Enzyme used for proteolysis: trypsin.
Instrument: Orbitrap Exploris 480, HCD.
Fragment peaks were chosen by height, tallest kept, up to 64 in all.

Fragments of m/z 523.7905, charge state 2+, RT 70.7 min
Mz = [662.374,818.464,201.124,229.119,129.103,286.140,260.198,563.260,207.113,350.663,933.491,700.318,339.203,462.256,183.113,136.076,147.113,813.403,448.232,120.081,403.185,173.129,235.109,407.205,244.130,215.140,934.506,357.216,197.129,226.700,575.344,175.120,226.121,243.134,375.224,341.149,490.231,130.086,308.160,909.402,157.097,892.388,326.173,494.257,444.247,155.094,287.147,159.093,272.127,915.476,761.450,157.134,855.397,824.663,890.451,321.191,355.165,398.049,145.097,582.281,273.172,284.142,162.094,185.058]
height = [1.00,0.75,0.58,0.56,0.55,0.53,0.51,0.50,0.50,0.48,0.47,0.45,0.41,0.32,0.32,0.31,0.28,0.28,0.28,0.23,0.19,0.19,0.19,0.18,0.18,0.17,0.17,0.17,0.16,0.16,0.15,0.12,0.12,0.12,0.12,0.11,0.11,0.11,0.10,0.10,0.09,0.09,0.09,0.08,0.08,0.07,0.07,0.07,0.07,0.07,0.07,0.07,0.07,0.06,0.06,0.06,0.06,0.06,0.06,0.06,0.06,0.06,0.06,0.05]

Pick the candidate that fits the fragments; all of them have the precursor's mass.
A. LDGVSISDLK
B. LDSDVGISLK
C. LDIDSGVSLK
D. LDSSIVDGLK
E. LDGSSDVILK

Which one? A, LDGVSISDLK. Matched b and y ions by option: 11 for A, 5 for B, 5 for C, 6 for D and 7 for E.

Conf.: firm, 99%
Fragment annotation: y1-H2O at 129.103; y1-NH3 at 130.086; y1 at 147.113; internal GV at 157.097; a2 at 201.124; internal GVS-H2O at 226.121; b2 at 229.119; internal GVS at 244.130; y2 at 260.198; internal DGV at 272.127; b3 at 286.140; y3-H2O at 357.216; y3 at 375.224; internal SISD at 403.185; y4-H2O at 444.247; y4 at 462.256; y5 at 575.344; y6 at 662.374; y7 at 761.450; y8 at 818.464; y9-H2O at 915.476; y9 at 933.491